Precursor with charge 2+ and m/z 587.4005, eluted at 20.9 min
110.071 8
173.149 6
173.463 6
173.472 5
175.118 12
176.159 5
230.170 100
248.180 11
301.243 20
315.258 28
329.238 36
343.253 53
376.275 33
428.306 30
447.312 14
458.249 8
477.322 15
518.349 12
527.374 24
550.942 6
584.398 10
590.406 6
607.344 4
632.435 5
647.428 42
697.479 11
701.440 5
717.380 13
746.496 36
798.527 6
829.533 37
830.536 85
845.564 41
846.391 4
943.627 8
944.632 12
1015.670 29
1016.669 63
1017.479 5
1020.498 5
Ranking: {"[TMT6plex]-VVVGLTK[TMT6plex]": 0.99}
Modified residues: a TMT 6/10/11-plex tag on the N-terminus and a TMT 6/10/11-plex tag on K7; Matched intensity: 48%; Backbone bonds with an ion: 6 of 6; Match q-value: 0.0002; Protein match: DNA damage-binding protein 1 (CTHT_0036510, G0S7D9); Residues: 842-848; Taxon: Chaetomium thermophilum; Neutral mass: 1172.786 Da; Stretches of unproven order: none
Labelled peaks:
110.071 8 none
173.149 6 none
173.463 6 none
173.472 5 none
175.118 12 none
176.159 5 none
230.170 100 whole tag
248.180 11 none
301.243 20 a1
315.258 28 none
329.238 36 b1
343.253 53 none
376.275 33 y1
428.306 30 b2
447.312 14 none
458.249 8 none
477.322 15 y2
518.349 12 none
527.374 24 b3
550.942 6 none
584.398 10 b4
590.406 6 y3
607.344 4 none
632.435 5 none
647.428 42 y4
697.479 11 b5
701.440 5 none
717.380 13 none
746.496 36 y5
798.527 6 b6
829.533 37 none
830.536 85 none
845.564 41 y6
846.391 4 none
943.627 8 none
944.632 12 none
1015.670 29 none
1016.669 63 none
1017.479 5 none
1020.498 5 none

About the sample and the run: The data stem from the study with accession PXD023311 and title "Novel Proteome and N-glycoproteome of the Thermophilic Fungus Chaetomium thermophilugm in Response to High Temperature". Sample source (organism): Thermochaetoides thermophila. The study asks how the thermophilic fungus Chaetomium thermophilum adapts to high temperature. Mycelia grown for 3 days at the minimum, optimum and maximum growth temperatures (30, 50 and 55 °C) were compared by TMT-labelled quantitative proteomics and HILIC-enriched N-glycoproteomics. The sample: strain: CGMCC 3.17990; material: mycelium; medium: CCM medium; time: 3 days growth; temperature: 30, 50 and 55 °C mixed in one TMT set; fraction: 10. The peptides result from digestion with trypsin. Fragmentation was carried out by HCD, with Q Exactive Plus as the instrument.